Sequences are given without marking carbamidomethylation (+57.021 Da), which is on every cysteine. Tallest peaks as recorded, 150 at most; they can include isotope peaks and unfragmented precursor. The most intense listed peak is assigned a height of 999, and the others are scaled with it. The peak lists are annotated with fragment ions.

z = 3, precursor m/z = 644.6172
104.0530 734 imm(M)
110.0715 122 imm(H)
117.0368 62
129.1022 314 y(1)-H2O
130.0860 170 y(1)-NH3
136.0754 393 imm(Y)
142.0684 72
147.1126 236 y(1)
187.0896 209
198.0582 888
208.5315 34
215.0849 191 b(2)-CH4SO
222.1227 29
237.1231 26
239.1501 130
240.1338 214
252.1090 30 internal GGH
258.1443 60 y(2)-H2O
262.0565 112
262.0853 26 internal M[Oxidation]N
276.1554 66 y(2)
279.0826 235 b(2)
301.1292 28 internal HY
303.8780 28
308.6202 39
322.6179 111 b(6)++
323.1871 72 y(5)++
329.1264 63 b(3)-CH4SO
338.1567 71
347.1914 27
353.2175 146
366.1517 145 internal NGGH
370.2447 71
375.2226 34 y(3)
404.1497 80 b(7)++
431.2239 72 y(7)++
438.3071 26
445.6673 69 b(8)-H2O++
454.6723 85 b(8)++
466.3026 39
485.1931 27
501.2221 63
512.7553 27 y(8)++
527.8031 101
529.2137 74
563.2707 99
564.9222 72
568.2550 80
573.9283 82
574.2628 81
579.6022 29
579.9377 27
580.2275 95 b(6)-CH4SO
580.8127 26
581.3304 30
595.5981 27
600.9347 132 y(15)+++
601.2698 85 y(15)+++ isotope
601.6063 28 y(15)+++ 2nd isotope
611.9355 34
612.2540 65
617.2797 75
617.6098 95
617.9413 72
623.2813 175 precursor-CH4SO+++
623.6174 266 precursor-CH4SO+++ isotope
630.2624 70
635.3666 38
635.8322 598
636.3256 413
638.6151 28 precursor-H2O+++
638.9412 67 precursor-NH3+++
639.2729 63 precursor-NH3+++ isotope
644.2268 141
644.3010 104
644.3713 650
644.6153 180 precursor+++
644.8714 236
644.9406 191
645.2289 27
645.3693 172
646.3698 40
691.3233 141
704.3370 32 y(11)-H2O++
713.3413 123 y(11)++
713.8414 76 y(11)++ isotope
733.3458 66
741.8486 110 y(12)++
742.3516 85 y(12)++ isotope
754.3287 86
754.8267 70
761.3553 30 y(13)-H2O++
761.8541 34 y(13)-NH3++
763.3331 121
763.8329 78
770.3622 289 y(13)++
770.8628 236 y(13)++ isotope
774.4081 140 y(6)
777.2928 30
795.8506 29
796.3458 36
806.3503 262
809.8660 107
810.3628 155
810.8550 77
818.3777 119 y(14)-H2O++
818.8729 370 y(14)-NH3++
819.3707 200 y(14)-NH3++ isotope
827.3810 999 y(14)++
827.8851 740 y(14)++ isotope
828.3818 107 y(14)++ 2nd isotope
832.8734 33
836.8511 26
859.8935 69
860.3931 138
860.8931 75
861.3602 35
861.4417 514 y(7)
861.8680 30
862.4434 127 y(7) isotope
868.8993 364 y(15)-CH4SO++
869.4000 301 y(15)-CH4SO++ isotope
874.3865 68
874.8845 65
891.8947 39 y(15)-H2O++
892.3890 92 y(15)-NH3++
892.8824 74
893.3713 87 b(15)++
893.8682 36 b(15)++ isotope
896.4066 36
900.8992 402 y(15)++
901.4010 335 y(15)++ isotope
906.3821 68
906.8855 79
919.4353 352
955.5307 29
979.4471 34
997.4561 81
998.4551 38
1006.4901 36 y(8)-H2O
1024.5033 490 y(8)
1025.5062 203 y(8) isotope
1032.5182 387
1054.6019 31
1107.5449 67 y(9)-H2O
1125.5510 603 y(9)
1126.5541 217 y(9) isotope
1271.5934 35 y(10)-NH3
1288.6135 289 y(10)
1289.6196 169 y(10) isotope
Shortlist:
1) MM[Oxidation]NGGHYTYSENRVEK, 98%
Mods: oxidation on M2
Formula: C80H122N24O28S2
Calculated monoisotopic mass: 1930.8302 Da
Intensity explained: 58%
Cleavages seen: 14 of 15
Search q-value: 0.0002
Residues the ladder does not order: N12-R13

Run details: Source organism: Homo sapiens. Sample details: material: right atrium biopsy; clinical group: mitral valve regurgitation; fraction: 8. Proteins were proteolysed with trypsin. Tandem mass spectra were obtained on Q Exactive by means of HCD fragmentation.